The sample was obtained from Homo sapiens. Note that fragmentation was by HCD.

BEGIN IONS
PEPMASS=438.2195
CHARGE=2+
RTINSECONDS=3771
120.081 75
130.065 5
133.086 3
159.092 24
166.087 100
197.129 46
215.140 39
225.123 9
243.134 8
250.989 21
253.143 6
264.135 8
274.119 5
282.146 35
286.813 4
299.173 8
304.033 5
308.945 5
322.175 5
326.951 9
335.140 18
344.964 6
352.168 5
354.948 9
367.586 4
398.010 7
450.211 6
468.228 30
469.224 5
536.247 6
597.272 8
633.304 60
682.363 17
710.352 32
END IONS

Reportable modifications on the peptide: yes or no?
No modifications to list.

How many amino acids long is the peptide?
Residues: 7.

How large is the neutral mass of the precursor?
The calculation (m/z − 1.00728) × 2 returns 874.424 Da.

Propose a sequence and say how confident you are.
1. ELPPSWF	fairly high

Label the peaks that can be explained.
120.08 -> imm. F, 159.09 -> imm. W, 166.09 -> y1+, 215.14 -> a2+, 225.12 -> b2-H2O+, 243.13 -> b2+, 264.14 -> internal-PPS-H2O, 274.12 -> internal-SW, 282.15 -> internal-PPS, 322.18 -> b3-H2O+, 352.17 -> y2+, 468.23 -> internal-PPSW, 536.25 -> y4+, 633.30 -> y5+, 710.35 -> b6+

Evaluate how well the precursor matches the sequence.
Computed m/z 438.2185, giving +2.2 ppm error.

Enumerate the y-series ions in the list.
y1, y2, y4 and y5.

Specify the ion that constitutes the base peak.
It is y1+ at m/z 166.087: the last residue (F), charge 1+.